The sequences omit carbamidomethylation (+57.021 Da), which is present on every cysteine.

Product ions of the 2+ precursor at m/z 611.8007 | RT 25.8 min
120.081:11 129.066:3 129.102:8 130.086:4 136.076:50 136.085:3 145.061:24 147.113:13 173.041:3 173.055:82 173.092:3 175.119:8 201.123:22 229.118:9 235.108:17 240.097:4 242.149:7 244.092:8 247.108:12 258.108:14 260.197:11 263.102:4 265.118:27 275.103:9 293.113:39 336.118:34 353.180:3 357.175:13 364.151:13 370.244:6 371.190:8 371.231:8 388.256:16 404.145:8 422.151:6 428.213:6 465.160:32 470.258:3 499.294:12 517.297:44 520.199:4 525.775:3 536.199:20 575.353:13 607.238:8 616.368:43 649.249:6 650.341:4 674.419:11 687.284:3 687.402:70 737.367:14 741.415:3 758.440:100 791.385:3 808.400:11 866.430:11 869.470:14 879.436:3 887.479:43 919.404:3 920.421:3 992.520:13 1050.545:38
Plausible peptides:
1) (+43.01)-EYEAAVEQLK: almost certain, 99%
Formula: C53H83N13O20; Calculated monoisotopic mass: 1221.5877 Da; Share of listed intensity explained: 81%; Cleavages seen: 9 of 9; Precursor neutral mass: 1221.587 Da
Peak annotations:
y1-18 129.102
y1-17 130.086
Imm-Y 136.076
a1 145.061
y1 147.113
b1 173.055
internal VE-28 201.123
internal VE 229.118
internal EQ-18 240.097
internal QL 242.149
internal EQ 258.108
y2 260.197
internal YE-28 265.118
internal YE-18 275.103
internal YE 293.113
b2 336.118
internal EQL-18 353.180
internal VEQ 357.175
internal YEA 364.151
y3-18 370.244
internal EQL 371.190
y3-17 371.231
y3 388.256
internal AVEQ 428.213
b3 465.160
internal VEQL 470.258
y4 517.297
y9^2+ 525.775
b4 536.199
b5 607.238
y5 616.368
y6 687.402
y7-17 741.415
y7 758.440
y8-18 869.470
y8 887.479
y9 1050.545
Probable co-eluting peptide: DFEQEMATAASSSSLEK (3+), giving b2 263.102, b4 520.199, b5 649.249, y7 737.367, y8 808.400, y9 879.436

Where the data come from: Species of origin: Homo sapiens. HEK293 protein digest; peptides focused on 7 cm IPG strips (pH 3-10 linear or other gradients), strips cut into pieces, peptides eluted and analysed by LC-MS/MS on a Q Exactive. Experimental condition: run type: fraction series; strain: HEK293; material: cells; fraction: 03. The digesting enzyme was trypsin. Peptides were fragmented with HCD.